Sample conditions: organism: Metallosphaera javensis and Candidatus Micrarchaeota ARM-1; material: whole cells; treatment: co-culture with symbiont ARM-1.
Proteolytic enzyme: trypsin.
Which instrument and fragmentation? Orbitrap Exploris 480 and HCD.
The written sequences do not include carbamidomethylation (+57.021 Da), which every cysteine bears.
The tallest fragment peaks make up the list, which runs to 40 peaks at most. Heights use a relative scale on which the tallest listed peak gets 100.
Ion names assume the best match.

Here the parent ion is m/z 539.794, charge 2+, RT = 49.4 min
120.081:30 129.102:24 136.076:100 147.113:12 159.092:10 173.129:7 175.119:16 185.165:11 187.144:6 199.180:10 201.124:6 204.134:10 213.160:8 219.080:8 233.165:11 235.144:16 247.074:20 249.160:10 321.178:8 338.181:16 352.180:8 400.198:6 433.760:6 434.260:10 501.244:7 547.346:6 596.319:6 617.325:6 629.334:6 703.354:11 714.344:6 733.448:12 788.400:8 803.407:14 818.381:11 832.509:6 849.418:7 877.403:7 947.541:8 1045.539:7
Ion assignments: y1-H2O 129.102 | b2 247.074 | y1 147.113 | y7 733.448 | y4 434.260 | y3 321.178 | a2 219.080 | y9 947.541 | y8 832.509 | y5 547.346
Rank 1: MDVSVIISSK (prob. 99%)
PTMs: none
Theoretical neutral mass: 1077.5740 Da
Explained intensity: 23%
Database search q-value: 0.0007